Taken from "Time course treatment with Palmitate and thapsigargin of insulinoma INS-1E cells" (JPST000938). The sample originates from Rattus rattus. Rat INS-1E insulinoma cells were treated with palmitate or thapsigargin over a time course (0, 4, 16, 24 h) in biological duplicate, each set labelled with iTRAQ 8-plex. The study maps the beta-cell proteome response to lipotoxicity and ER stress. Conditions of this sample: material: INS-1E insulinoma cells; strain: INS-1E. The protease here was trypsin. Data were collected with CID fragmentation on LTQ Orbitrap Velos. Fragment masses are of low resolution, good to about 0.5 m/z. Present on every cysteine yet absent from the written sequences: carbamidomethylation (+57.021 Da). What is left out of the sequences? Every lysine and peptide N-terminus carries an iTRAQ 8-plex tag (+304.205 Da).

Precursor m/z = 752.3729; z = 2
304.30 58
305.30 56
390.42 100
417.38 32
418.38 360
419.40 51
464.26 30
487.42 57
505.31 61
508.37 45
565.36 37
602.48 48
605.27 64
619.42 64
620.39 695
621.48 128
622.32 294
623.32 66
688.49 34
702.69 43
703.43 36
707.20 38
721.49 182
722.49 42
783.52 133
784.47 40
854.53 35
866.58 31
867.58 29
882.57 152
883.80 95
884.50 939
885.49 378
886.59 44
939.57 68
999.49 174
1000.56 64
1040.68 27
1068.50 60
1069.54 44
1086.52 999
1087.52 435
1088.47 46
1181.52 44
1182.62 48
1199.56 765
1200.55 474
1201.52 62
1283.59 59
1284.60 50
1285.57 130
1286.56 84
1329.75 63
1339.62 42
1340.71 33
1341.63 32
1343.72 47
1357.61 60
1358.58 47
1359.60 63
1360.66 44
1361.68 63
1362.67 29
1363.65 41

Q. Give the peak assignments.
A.
ion	m/z
y2	304.30
y3	464.26
y4	565.36
y5	622.32
y6	721.49
y7	884.50
y8	999.49
y9	1086.52
b1	418.38
b2	505.31
b3	620.39
b4	783.52
b5	882.57
b6	939.57
b7	1040.68
b9	1329.75
y5-NH3	605.27
y6-H2O	703.43
y9-H2O	1068.50
b2-H2O	487.42
b3-H2O	602.48
b8-H2O	1182.62
a1	390.42
a5	854.53
b1 isotope	419.40
b3 isotope	621.48
y5 isotope	623.32
y6 isotope	722.49
b4 isotope	784.47
y7 isotope	885.49
y8 isotope	1000.56
y9 isotope	1087.52

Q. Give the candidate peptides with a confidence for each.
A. ISDYVGTCER, 99%

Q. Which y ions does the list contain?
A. y2, y3, y4, y5, y6, y7, y8 and y9.